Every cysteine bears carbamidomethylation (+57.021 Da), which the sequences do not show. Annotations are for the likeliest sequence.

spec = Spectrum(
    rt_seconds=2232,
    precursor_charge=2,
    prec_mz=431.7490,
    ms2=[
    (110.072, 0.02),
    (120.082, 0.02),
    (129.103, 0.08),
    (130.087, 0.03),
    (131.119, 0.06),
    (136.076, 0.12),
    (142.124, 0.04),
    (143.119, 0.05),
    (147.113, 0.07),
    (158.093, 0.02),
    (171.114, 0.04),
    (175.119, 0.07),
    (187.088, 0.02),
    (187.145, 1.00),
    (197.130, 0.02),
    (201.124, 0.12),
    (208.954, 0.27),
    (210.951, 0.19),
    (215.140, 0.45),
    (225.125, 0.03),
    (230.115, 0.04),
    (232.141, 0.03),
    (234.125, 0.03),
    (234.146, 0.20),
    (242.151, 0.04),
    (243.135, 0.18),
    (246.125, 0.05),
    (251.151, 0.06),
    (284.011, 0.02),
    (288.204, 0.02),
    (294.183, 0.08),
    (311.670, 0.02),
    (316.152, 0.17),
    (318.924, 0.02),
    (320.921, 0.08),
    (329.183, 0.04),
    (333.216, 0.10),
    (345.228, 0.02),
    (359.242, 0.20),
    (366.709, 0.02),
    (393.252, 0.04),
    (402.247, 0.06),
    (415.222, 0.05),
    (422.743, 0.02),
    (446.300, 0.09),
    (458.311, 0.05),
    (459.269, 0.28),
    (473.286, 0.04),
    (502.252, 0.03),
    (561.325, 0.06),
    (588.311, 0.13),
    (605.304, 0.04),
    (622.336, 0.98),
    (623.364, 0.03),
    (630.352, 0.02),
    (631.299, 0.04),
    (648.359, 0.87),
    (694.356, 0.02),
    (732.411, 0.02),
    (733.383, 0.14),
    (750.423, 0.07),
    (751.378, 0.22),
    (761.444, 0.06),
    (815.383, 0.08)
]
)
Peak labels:
ion	m/z
y1	147.113
y2	234.146
y3	333.216
y4	446.300
y5	561.325
y6	648.359
y7	761.444
b2	215.140
y1-H2O	129.103
y1-NH3	130.087
y6-H2O	630.352
b2-H2O	197.130
a2	187.145
p-H2O^2+	422.743
internal LSD	316.152
internal SDIV	415.222
Peptide: TLSDIVSK (prob. 99%)
Molecular formula: C37H67N9O14 | Bond coverage: 7 of 7 | Protein: V-type proton ATPase subunit C 2 (ATP6V1C2, Q8NEY4) | Location: 164-171 | Measured neutral mass: 861.483 Da | Order not shown by the fragments: none

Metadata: Source species: Homo sapiens. Cleavage enzyme: trypsin. Ions fragmented via HCD.